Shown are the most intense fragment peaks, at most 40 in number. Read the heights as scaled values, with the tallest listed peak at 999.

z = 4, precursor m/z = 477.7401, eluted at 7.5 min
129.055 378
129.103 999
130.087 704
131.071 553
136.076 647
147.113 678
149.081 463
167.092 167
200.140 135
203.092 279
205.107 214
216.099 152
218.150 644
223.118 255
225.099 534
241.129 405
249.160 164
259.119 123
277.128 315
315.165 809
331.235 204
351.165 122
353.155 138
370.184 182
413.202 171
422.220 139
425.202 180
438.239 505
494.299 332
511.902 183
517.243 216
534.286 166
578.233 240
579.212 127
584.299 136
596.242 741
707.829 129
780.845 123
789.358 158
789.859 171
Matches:
1. HSQQDYRKNQEYIAK	99%
Elemental formula: C82H126N26O27 | Monoisotopic mass: 1906.9286 Da | Error: +1.4 ppm | Intensity explained: 57% | Order not fixed by the main ion series: H1-S2, Q4-D5, Y6-E11
Identified fragments: 147.113 is y1, 218.150 is y2, 331.235 is y3, 494.299 is y4, 438.239 is y10(3+), 225.099 is b2, 353.155 is b3, 596.242 is b5, 707.829 is b11(2+), 789.358 is b12(2+), 129.103 is y1-18, 130.087 is y1-17, 200.140 is y2-18, 578.233 is b5-18, 579.212 is b5-17, 780.845 is b12-17(2+), 216.099 is int(SQ), 136.076 is imm. Y, 789.859 is b12(2+) isotope

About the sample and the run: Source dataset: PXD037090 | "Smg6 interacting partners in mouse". Sample: Mus musculus. Sample details: material: testis lysate; treatment: immunoprecipitation with anti-SMG7. Protease used: trypsin. Instrument and fragmentation method: LTQ Orbitrap Elite, HCD.